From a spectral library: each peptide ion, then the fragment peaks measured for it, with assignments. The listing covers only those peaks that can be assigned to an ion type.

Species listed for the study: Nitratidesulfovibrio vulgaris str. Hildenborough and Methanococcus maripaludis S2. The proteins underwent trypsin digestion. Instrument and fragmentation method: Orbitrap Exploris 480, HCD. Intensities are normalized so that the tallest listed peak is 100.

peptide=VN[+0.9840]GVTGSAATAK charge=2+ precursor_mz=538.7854
129.10,5 [y(1)-H2O+]
130.09,2 [y(1)-NH3+]
147.11,5 [y(1)+]
215.10,7 [b(2)+]
218.15,3 [y(2)+]
244.13,9 [a(3)+]
272.13,27 [b(3)+]
319.20,8 [y(3)+]
343.20,21 [a(4)+]
345.18,2 [y(8)-NH3++]
353.69,2 [y(8)++]
371.20,4 [b(4)+]
373.17,5 [internal-N[+0.9840]GVT]
390.24,5 [y(4)+]
422.73,2 [y(10)-H2O++]
454.23,3 [b(5)-H2O+]
461.27,4 [y(5)+]
480.25,4 [y(11)-H2O++]
548.31,9 [y(6)+]
605.33,42 [y(7)+]
688.37,6 [y(8)-H2O+]
706.38,100 [y(8)+]
805.45,12 [y(9)+]
862.47,19 [y(10)+]
959.48,5 [y(11)-H2O+]
960.47,3 [y(11)-NH3+]
977.49,60 [y(11)+]
Probability: 99%

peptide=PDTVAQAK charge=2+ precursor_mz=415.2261
101.07,5 [imm(Q)]
129.10,15 [y(1)-H2O+]
130.09,9 [y(1)-NH3+]
147.11,13 [y(1)+]
185.09,34 [a(2)+]
200.10,6 [internal-AQ]
201.12,7 [y(2)-NH3+]
213.09,36 [b(2)+]
218.15,16 [y(2)+]
296.12,6 [b(3)-H2O+]
298.14,7 [internal-DTV-H2O]
299.17,4 [internal-VAQ]
314.14,17 [b(3)+]
316.15,6 [internal-DTV]
328.20,6 [y(3)-H2O+]
329.18,8 [y(3)-NH3+]
346.21,10 [y(3)+]
387.19,8 [internal-DTVA]
395.19,4 [b(4)-H2O+]
400.22,6 [y(4)-NH3+]
406.22,17 [precursor-H2O++]
417.25,40 [y(4)+]
484.24,4 [b(5)+]
516.32,22 [y(5)+]
594.30,8 [b(6)-H2O+]
612.30,4 [b(6)+]
617.36,66 [y(6)+]
714.38,16 [y(7)-H2O+]
732.39,100 [y(7)+]
Probability: 99%

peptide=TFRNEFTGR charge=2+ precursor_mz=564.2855
120.08,58 [imm(F)]
158.09,27 [y(1)-NH3+]
175.12,100 [y(1)+]
221.13,88 [a(2)+]
231.11,30 [b(2)-H2O+]
249.12,48 [b(2)+]
648.30,31 [b(5)+]
723.34,41 [y(6)+]
862.42,43 [y(7)-NH3+]
Probability: 98%